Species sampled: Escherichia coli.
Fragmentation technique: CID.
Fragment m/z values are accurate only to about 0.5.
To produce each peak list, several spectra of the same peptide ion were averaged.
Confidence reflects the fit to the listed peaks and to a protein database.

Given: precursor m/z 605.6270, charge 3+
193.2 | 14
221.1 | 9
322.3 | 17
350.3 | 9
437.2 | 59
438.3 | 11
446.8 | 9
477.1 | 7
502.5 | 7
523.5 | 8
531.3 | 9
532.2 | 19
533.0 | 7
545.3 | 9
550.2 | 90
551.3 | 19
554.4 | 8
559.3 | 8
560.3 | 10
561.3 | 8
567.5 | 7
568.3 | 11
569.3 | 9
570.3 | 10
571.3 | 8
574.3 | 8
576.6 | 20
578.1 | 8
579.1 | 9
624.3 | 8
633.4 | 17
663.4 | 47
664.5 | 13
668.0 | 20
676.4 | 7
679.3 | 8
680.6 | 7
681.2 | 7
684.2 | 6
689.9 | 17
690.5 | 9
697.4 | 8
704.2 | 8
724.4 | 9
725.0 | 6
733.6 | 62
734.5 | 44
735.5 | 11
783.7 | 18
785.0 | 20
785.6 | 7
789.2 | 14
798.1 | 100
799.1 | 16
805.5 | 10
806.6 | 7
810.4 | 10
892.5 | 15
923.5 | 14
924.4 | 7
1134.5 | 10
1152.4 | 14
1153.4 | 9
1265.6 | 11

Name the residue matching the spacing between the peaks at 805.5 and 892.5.
They sit 87.0 apart, and that matches serine (S) (residue mass 87.0).

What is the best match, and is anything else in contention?
GYEMSELLSAALLDM(ox)R
Assignment confidence: 99%

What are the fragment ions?
193.2 = a2 | 221.1 = b2 | 322.3 = y2 or a3 | 350.3 = b3 | 437.2 = y3 | 438.3 = y3 isotope | 446.8 = y8++ | 550.2 = y4 or b5-H2O | 560.3 = y10++ | 568.3 = b5 | 624.3 = y11++ or b12-H2O++ | 633.4 = b12++ | 663.4 = y5 | 664.5 = y5 isotope | 668.0 = y12++ | 679.3 = b6-H2O | 689.9 = b13++ | 697.4 = b6 | 724.4 = y13-H2O++ | 733.6 = y13++ | 798.1 = y14++ | 805.5 = y7 | 810.4 = b7 | 892.5 = y8 | 923.5 = b8 | 924.4 = b8 isotope | 1265.6 = b12

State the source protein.
Dipeptidyl carboxypeptidase (dcp, P24171), residues 545 to 560.